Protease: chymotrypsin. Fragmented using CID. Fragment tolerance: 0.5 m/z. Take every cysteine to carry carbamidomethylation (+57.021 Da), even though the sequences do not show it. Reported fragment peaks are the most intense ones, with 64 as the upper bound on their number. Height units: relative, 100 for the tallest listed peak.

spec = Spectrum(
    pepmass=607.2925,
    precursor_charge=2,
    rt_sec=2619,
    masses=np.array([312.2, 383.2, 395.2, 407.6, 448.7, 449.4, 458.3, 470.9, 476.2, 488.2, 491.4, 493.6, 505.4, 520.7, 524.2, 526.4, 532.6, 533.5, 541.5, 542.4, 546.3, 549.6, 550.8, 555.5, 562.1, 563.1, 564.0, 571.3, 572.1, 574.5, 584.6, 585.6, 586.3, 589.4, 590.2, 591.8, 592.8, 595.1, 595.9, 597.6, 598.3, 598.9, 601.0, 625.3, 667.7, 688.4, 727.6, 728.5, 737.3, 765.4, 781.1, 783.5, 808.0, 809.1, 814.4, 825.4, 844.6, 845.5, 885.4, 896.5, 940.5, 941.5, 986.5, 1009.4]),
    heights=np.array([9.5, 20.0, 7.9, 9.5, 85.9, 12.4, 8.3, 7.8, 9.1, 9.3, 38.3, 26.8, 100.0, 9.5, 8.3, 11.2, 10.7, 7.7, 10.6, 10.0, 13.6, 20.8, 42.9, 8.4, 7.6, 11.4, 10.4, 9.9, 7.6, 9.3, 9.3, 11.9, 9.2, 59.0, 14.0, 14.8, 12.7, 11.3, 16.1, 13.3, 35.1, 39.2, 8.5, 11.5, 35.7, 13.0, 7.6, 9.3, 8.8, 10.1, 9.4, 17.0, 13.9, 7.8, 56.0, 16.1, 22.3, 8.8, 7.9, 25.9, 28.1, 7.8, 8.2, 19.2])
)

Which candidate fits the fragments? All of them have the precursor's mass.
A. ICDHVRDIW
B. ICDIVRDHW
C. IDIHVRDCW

A = ICDHVRDIW. The b and y ion matches total 13 for A, 7 for B and 4 for C.

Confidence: high, 99%
Assigned peaks: 589.4 -> y4; 688.4 -> y5; 825.4 -> y6; 940.5 -> y7; 470.9 -> y7^2+; 550.8 -> y8^2+; 625.3 -> b5; 896.5 -> b7; 448.7 -> b7^2+; 1009.4 -> b8; 505.4 -> b8^2+; 571.3 -> y4-18; 598.3 -> precursor-18^2+; 590.2 -> y4 iso1; 941.5 -> y7 iso1